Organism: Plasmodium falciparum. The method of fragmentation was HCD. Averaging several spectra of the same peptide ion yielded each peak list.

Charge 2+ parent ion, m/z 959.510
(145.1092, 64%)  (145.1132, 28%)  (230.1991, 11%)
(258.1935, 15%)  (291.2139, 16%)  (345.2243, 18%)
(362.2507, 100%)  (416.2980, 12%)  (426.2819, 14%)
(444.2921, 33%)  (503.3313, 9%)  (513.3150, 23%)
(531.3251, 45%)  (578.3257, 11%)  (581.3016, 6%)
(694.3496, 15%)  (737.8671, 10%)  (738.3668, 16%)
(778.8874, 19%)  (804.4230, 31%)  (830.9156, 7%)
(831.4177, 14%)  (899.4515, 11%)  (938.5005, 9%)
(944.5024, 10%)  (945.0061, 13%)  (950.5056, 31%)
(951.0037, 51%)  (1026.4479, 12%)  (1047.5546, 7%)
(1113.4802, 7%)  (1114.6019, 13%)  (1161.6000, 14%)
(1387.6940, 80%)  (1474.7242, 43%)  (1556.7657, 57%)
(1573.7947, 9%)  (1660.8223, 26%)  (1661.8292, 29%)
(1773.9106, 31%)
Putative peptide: [iTRAQ4plex]-ISVSPENSRPETDAK[iTRAQ4plex]
Probability: 0.99
Lower-ranked matches: none found
Chemical formula: C75[13C]6H136N22[15N]2O29 | Calculated mass: 1917.0047 Da | Matched intensity: 88%
Explained peaks:
291.21 → y1
362.25 → y2
578.33 → y4
804.42 → y6
1047.55 → y8
1161.60 → y9
581.30 → y9 2+
1387.69 → y11
694.35 → y11 2+
1474.72 → y12
737.87 → y12 2+
1573.79 → y13
1660.82 → y14
830.92 → y14 2+
258.19 → b1
345.22 → b2
444.29 → b3
531.33 → b4
1114.60 → b9
1556.77 → b13
778.89 → b13 2+
426.28 → b3-H2O
513.32 → b4-H2O
230.20 → a1
416.30 → a3
503.33 → a4
950.51 → prec-H2O 2+
951.00 → prec-NH3 2+
145.11 → tag ion
738.37 → y12 2+ iso1
831.42 → y14 2+ iso1
1661.83 → y14 iso1